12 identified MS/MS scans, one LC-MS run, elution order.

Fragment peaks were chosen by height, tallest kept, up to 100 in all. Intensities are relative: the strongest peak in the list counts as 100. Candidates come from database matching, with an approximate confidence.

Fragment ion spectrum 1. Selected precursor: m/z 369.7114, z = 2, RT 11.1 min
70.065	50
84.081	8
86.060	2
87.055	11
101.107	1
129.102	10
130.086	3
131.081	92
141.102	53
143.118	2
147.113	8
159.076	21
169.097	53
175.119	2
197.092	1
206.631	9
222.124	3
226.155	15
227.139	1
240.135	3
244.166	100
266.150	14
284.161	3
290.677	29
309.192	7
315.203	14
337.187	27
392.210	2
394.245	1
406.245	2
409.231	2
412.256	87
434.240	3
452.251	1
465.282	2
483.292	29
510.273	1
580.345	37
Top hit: SAPAPAPK
Estimated probability: 99%
Elemental formula: C33H55N9O10
Measured neutral mass: 737.408 Da
Labelled peaks:
- 244.17: y2
- 131.08: a2
- 412.26: y4
- 169.10: int(AP)
- 141.10: int(AP-28)
- 70.07: immonium P
- 580.35: y6
- 290.68: y6^2
- 483.29: y5
- 337.19: int(APAP)
- 159.08: b2
- 226.16: y2-18
- 315.20: y3
- 266.15: int(PAP)
- 129.10: y1-18
- 206.63: y4^2
- 147.11: y1
- 84.08: immonium K-17
- 434.24: int(PAPAP)
- 130.09: y1-17
- 240.14: int(APA)
- 394.25: y4-18
- 101.11: immonium K
- 227.14: y2-17

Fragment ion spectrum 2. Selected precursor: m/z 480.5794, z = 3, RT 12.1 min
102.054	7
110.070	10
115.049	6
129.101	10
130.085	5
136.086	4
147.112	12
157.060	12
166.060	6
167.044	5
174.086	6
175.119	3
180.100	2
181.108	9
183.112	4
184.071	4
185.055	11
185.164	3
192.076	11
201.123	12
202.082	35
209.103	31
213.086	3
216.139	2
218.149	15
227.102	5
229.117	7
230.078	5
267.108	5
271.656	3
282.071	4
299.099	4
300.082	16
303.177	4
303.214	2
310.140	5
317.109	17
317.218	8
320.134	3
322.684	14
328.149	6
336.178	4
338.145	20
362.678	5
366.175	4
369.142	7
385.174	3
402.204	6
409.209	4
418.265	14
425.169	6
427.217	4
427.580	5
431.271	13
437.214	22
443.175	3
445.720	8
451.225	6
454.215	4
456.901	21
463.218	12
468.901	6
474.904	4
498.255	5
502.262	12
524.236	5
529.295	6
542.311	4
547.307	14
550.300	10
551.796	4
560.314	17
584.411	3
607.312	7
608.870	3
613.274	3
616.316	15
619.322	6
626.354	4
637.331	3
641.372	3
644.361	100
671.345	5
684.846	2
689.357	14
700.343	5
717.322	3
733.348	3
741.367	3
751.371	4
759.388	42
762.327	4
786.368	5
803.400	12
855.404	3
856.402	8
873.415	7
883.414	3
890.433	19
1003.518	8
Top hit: AHEVLSNEEQRK
Estimated probability: 99%
Elemental formula: C59H98N20O22
Measured neutral mass: 1438.716 Da
Labelled peaks:
- 209.10: b2
- 437.21: b4
- 456.90: y11^3
- 338.15: b3
- 890.43: y7
- 560.31: y4
- 616.32: y10^2
- 689.36: y5
- 431.27: y3
- 147.11: y1
- 803.40: y6
- 502.26: y8^2
- 129.10: y1-18
- 550.30: b5
- 110.07: immonium H
- 181.11: a2
- 445.72: y7^2
- 1003.52: y8
- 102.05: immonium E
- 607.31: y10-18^2
- 402.20: y6^2
- 619.32: b6-18
- 130.09: y1-17
- 671.35: y5-18
- 786.37: y6-17
- 366.18: int(HEV)
- 336.18: y5-18^2
- 551.80: y9^2
- 474.90: p-17^3
- 751.37: b7
- 637.33: b6
- 320.13: b3-18
- 271.66: y4-18^2
- 303.21: y2
- 216.14: y3^2
- 684.85: y11^2

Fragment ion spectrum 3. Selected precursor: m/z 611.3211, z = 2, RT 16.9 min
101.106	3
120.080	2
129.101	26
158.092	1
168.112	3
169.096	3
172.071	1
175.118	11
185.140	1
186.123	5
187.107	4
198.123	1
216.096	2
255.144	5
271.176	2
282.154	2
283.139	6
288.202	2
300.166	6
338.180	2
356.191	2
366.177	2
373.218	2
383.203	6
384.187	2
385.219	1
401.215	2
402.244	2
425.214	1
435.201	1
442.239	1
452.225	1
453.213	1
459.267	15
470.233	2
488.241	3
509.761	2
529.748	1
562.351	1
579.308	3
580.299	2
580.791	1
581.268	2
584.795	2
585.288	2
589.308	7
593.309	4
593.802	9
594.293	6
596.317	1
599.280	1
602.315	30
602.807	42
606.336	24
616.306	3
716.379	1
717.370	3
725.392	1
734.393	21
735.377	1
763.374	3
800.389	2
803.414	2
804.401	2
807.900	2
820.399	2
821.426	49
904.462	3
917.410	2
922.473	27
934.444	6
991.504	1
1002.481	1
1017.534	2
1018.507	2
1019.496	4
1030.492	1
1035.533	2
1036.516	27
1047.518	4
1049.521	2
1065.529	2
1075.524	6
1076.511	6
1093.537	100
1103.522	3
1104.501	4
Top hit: KGNTSQFGNLR
Estimated probability: 99%
Elemental formula: C51H84N18O17
Measured neutral mass: 1220.628 Da
Labelled peaks:
- 1093.54: y10
- 821.43: y7
- 602.81: p-17^2
- 602.32: p-18^2
- 922.47: y8
- 1036.52: y9
- 606.34: y5
- 734.39: y6
- 459.27: y4
- 175.12: y1
- 589.31: y5-17
- 1076.51: y10-17
- 283.14: b3-17
- 383.20: b4-18
- 300.17: b3
- 934.44: b9
- 1075.52: y10-18
- 186.12: b2
- 1019.50: y9-17
- 1047.52: b10
- 616.31: b6
- 101.11: a1
- 763.37: b7
- 169.10: b2-17
- 168.11: b2-18
- 488.24: b5
- 904.46: y8-18
- 717.37: y6-17
- 288.20: y2
- 120.08: immonium F
- 373.22: a4
- 216.10: int(NT)
- 282.15: b3-18
- 1018.51: y9-18
- 271.18: y2-17
- 402.24: y3
- 804.40: y7-17
- 803.41: y7-18
- 384.19: b4-17
- 401.22: b4
- 820.40: b8
- 509.76: y9-18^2
- 470.23: b5-18
- 917.41: b9-17
- 442.24: y4-17
- 599.28: b6-17
- 1030.49: b10-17
- 385.22: y3-17
- 172.07: int(GN)
- 158.09: y1-17
- 735.38: a7

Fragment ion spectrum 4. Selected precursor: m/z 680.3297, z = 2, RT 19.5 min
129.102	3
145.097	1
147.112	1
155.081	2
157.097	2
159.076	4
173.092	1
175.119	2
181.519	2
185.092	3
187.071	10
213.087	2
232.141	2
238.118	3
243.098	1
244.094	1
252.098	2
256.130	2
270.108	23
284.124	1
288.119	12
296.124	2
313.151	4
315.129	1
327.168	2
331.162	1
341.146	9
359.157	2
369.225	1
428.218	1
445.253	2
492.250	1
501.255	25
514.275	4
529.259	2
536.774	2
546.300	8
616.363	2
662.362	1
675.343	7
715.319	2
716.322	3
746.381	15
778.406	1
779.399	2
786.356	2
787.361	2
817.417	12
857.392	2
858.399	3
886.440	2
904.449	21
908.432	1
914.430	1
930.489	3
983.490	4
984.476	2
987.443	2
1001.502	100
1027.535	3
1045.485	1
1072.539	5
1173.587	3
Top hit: GETAPSAAETNVGR
Estimated probability: 99%
Elemental formula: C54H90N18O23
Measured neutral mass: 1358.645 Da
Labelled peaks:
- 1001.50: y10
- 501.26: y10^2
- 270.11: b3-18
- 904.45: y9
- 746.38: y7
- 288.12: b3
- 817.42: y8
- 187.07: b2
- 341.15: b4-18
- 546.30: y5
- 675.34: y6
- 1072.54: y11
- 983.49: y10-18
- 159.08: a2
- 1173.59: y12
- 185.09: int(PS)
- 129.10: int(VG-28)
- 238.12: int(APS-18)
- 445.25: y4
- 984.48: y10-17
- 157.10: int(VG)
- 256.13: int(APS)
- 232.14: y2
- 175.12: y1
- 359.16: b4
- 536.77: y11^2
- 327.17: int(APSA)
- 886.44: y9-18
- 155.08: int(TA-18)
- 492.25: y10-18^2
- 145.10: int(TA-28)
- 173.09: int(TA)
- 331.16: a4

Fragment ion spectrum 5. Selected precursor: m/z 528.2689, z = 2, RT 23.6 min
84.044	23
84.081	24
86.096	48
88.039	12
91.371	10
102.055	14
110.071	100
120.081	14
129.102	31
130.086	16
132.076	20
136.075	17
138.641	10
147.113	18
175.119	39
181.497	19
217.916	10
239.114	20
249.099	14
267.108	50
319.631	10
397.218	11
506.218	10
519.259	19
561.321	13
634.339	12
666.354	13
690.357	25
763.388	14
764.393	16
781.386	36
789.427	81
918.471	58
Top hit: HEVEILC(+57.02)R
Estimated probability: 99%
Elemental formula: C44H74N14O14S
Measured neutral mass: 1054.523 Da
Labelled peaks:
- 110.07: immonium H
- 789.43: y6
- 918.47: y7
- 267.11: b2
- 86.10: immonium L/I
- 175.12: y1
- 690.36: y5
- 84.04: immonium E-18
- 239.11: a2
- 519.26: p-18^2
- 249.10: b2-18
- 102.06: immonium E
- 561.32: y4

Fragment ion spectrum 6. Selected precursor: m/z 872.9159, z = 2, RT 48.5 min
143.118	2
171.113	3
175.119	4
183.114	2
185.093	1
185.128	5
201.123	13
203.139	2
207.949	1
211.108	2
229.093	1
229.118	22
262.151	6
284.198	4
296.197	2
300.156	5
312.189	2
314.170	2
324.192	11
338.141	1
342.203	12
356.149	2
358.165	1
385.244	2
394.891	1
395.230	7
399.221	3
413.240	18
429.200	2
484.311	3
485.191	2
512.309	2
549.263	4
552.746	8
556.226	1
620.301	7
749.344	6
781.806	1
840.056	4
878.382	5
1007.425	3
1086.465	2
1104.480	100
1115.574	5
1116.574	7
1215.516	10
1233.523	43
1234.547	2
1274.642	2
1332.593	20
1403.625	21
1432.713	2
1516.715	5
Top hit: EVIAVEPEEEAGTESR
Estimated probability: 99%
Elemental formula: C72H117N19O31
Measured neutral mass: 1743.817 Da
Labelled peaks:
- 1104.48: y10
- 1233.52: y11
- 229.12: b2
- 1403.63: y13
- 1332.59: y12
- 413.24: b4
- 201.12: a2
- 342.20: b3
- 324.19: b3-18
- 1215.52: y11-18
- 552.75: y10^2
- 620.30: y6
- 395.23: b4-18
- 262.15: y2
- 749.34: y7
- 878.38: y8
- 185.13: int(IA)
- 300.16: int(AVE)
- 1516.72: y14
- 549.26: y5
- 284.20: int(VIA)
- 175.12: y1
- 1007.43: y9
- 171.11: int(AV)
- 484.31: a5
- 1086.47: y10-18
- 385.24: a4
- 512.31: b5
- 211.11: b2-18
- 485.19: int(EPEE)
- 143.12: int(AV-28)
- 556.23: int(PEEEA)

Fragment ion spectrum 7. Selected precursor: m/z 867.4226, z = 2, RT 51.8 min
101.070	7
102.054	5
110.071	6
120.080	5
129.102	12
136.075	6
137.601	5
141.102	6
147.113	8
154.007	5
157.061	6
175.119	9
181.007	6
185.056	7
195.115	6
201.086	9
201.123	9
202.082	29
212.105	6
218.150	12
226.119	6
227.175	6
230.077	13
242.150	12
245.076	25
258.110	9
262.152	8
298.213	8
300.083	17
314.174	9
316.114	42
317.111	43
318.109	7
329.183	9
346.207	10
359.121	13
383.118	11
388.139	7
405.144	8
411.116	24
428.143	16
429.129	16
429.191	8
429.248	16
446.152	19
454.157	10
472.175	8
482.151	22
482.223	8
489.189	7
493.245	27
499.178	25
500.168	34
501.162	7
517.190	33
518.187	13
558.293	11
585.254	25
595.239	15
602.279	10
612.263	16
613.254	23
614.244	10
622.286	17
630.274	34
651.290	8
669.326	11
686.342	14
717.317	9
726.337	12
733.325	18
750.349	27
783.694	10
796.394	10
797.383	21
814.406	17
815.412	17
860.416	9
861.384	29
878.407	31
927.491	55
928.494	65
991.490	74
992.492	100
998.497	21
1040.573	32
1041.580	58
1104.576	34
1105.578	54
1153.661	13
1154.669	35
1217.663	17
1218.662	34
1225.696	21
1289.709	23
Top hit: SNDEALILQQEM(+15.99)QAK
Estimated probability: 99%
Elemental formula: C71H120N20O28S
Measured neutral mass: 1732.831 Da
Labelled peaks:
- 991.49: y8
- 928.49: y8-64 M+1
- 927.49: y8-64
- 317.11: b3
- 316.11: int(DEA)
- 1104.58: y9
- 500.17: b5-17
- 630.27: b6
- 517.19: b5
- 1040.57: y9-64
- 878.41: y7
- 861.38: y7-17
- 202.08: b2
- 750.35: y6
- 493.25: y4
- 499.18: b5-18
- 613.25: b6-17
- 446.15: b4
- 733.33: y6-17
- 815.41: y7-64 M+1
- 300.08: b3-17
- 814.41: y7-64
- 1217.66: y10
- 622.29: y5
- 429.25: y4-64
- 612.26: b6-18
- 429.13: b4-17
- 428.14: b4-18
- 359.12: int(NDE)
- 1153.66: y10-64
- 726.34: b7-17
- 129.10: y1-18
- 218.15: y2
- 558.29: y5-64
- 346.21: y3
- 602.28: a6
- 314.17: int(EAL)
- 201.12: y2-17
- 329.18: y3-17
- 405.14: int(QEM(+15.99))
- 147.11: y1
- 298.21: int(ALI)
- 185.06: b2-17
- 101.07: immonium Q
- 102.05: immonium E

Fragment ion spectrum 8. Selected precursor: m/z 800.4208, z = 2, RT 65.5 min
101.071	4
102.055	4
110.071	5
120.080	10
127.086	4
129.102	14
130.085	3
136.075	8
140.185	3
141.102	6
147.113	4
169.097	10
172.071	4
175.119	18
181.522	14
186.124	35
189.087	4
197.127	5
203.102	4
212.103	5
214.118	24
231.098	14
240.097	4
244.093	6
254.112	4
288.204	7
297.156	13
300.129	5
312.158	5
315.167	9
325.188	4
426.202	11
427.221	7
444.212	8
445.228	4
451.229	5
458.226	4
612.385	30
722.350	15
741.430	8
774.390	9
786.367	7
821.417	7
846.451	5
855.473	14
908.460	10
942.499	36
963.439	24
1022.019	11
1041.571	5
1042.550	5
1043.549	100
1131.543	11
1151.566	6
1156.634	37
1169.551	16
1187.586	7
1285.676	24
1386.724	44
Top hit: NVTEITSNEPNLLR
Estimated probability: 99%
Elemental formula: C67H114N20O25
Measured neutral mass: 1598.827 Da
Labelled peaks:
- 1043.55: y9
- 1386.72: y12
- 1156.63: y10
- 942.50: y8
- 186.12: a2
- 612.39: y5
- 214.12: b2
- 1285.68: y11
- 175.12: y1
- 855.47: y7
- 231.10: int(TE)
- 297.16: b3-18
- 426.20: b4-18
- 315.17: b3
- 741.43: y6
- 444.21: b4
- 288.20: y2
- 244.09: int(NE)
- 212.10: int(PN)
- 203.10: int(TE-28)
- 325.19: int(PNL)
- 445.23: int(TEIT)
- 189.09: int(TS)
- 102.06: immonium E

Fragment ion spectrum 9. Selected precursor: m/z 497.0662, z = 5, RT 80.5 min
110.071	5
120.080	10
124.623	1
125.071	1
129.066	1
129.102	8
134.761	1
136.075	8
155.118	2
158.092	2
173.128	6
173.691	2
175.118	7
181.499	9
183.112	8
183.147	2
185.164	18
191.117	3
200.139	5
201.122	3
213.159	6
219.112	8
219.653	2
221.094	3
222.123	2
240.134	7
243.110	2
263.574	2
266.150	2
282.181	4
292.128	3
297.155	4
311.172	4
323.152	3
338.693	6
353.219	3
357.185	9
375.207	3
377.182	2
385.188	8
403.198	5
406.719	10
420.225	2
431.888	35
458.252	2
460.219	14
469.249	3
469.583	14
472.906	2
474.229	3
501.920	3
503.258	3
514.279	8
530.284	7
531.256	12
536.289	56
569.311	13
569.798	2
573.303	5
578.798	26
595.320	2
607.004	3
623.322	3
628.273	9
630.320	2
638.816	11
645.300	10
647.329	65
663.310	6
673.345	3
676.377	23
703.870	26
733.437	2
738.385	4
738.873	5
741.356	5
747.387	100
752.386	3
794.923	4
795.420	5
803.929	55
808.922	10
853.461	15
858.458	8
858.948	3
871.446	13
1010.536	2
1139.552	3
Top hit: EKYGANLVLSIHERPTGFFFR
Estimated probability: 99%
Elemental formula: C116H173N31O30
Measured neutral mass: 2480.295 Da
Labelled peaks:
- 747.39: y12^2
- 647.33: y10^2
- 536.29: y13^3
- 803.93: y13^2
- 431.89: y10^3
- 578.80: y9^2
- 703.87: y11^2
- 185.16: int(LV-28)
- 853.46: y14^2
- 469.58: y11^3
- 460.22: b4-18
- 569.31: y14^3
- 871.45: y7
- 531.26: b5-18
- 638.82: y10-17^2
- 645.30: b6-18
- 120.08: immonium F
- 136.08: immonium Y
- 514.28: y8^2
- 183.11: int(LS-18)
- 240.13: b2-18
- 175.12: y1
- 663.31: b6
- 173.13: int(LS-28)
- 213.16: int(LV)
- 110.07: immonium H
- 403.20: b3-18
- 738.87: y12-17^2
- 795.42: y13-17^2
- 738.39: y12-18^2
- 794.92: y13-18^2
- 201.12: int(LS)
- 323.15: b6-18^2
- 673.35: y5
- 221.09: int(YG)
- 292.13: int(YGA)
- 607.00: y15^3
- 243.11: int(GAN)
- 569.80: y9-18^2
- 420.23: int(KYGA)
- 158.09: y1-17
- 129.07: int(GA)

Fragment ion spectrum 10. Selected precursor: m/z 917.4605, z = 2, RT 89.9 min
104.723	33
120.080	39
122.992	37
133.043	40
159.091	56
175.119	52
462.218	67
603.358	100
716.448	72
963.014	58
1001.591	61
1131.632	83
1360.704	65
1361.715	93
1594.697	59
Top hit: IAC(+57.02)ETEEDAVIAPFLR
Estimated probability: 90%
Elemental formula: C80H128N20O27S
Measured neutral mass: 1832.906 Da
Labelled peaks:
- 603.36: y5
- 1361.72: y12 M+1
- 716.45: y6
- 1360.70: y12
- 1001.59: y9
- 175.12: y1
- 133.04: immonium C(cam)
- 120.08: immonium F

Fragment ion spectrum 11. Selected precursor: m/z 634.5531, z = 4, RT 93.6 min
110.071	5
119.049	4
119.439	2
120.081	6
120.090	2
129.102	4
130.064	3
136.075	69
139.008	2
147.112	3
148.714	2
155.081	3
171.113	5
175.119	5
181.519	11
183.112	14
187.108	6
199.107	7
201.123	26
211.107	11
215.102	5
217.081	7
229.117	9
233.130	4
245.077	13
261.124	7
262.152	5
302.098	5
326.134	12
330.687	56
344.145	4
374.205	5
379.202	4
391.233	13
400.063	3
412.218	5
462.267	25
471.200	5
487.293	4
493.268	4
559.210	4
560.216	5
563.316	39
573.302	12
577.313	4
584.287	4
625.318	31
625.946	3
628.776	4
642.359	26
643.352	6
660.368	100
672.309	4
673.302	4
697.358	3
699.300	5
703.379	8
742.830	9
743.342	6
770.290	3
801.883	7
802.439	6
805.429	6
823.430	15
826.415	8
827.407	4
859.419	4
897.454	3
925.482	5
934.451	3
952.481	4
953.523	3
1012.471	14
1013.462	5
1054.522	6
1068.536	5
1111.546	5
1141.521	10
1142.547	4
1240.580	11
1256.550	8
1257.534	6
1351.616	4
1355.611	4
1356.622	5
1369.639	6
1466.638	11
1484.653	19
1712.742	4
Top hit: EVDEGEELLHFADVEYPTSISR
Estimated probability: 99%
Elemental formula: C111H167N27O41
Measured neutral mass: 2534.183 Da
Labelled peaks:
- 660.37: y6
- 136.08: immonium Y
- 330.69: y6^2
- 563.32: y5
- 201.12: a2
- 642.36: y6-18
- 462.27: y4
- 1484.65: b13
- 823.43: y7
- 245.08: int(DE)
- 326.13: b3-18
- 1466.64: b13-18
- 211.11: b2-18
- 742.83: b13^2
- 229.12: b2
- 261.12: int(YP)
- 199.11: int(PT)
- 217.08: int(DE-28)
- 120.08: immonium F
- 187.11: int(VD-28)
- 1369.64: b12
- 302.10: int(DEG)
- 110.07: immonium H
- 471.20: int(HFAD)
- 171.11: int(PT-28)
- 412.22: y7^2
- 215.10: int(VD)
- 262.15: y2
- 175.12: y1
- 952.48: y8
- 344.15: b3
- 233.13: int(YP-28)
- 1351.62: b12-18
- 770.29: b7-18

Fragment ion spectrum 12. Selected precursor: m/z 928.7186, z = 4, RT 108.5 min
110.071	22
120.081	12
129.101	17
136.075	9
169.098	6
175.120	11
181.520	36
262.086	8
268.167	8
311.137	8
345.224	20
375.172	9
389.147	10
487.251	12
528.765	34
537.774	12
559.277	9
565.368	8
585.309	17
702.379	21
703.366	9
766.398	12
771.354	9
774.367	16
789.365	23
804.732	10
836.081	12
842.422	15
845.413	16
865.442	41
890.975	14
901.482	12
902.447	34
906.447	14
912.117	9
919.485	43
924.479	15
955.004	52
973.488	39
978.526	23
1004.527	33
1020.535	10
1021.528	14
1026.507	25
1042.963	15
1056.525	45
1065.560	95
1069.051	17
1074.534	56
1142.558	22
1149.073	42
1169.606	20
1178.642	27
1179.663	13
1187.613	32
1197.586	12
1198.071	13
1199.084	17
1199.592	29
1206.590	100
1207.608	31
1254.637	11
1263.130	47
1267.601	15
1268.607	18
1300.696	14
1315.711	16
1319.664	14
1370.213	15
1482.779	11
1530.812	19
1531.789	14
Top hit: KAETETELATLIDC(+57.02)EVAGHLSQHLSLYELDVAR
Estimated probability: 99%
Elemental formula: C160H259N43O56S
Measured neutral mass: 3710.845 Da
Labelled peaks:
- 1206.59: y21^2
- 1065.56: y9
- 1074.53: b10
- 955.00: y17^2
- 1263.13: y22^2
- 1056.53: b10-18
- 919.49: y16^2
- 1149.07: y20^2
- 865.44: y7
- 973.49: b9
- 902.45: b8
- 528.77: b10-18^2
- 1004.53: y18^2
- 1187.61: b11
- 1199.59: b22^2 M+1
- 1178.64: y10
- 978.53: y8
- 789.37: b7
- 110.07: immonium H
- 702.38: y6
- 345.22: y3
- 1169.61: b11-18
- 1530.81: y13
- 585.31: b11-18^2
- 1199.08: b22^2
- 1069.05: y19^2
- 1315.71: y11
- 845.41: b23^3
- 1267.60: b23^2
- 842.42: y22^3
- 1370.21: y24^2
- 1300.70: b12
- 1319.66: y23^2
- 890.98: y15^2
- 1198.07: y21-17^2
- 1197.59: y21-18^2
- 537.77: b10^2
- 487.25: b9^2
- 175.12: y1
- 804.73: y21^3
- 389.15: int(IDC(+57.02))
- 559.28: b5
- 912.12: b25^3
- 771.35: b7-18
- 136.08: immonium Y

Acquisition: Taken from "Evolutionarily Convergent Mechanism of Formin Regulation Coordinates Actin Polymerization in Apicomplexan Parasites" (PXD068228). The sample material stems from Toxoplasma gondii ME49. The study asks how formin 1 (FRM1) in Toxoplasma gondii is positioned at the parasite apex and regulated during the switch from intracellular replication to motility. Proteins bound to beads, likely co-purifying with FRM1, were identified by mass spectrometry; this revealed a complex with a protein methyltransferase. Proteins were digested with trypsin. MS used: Orbitrap Eclipse.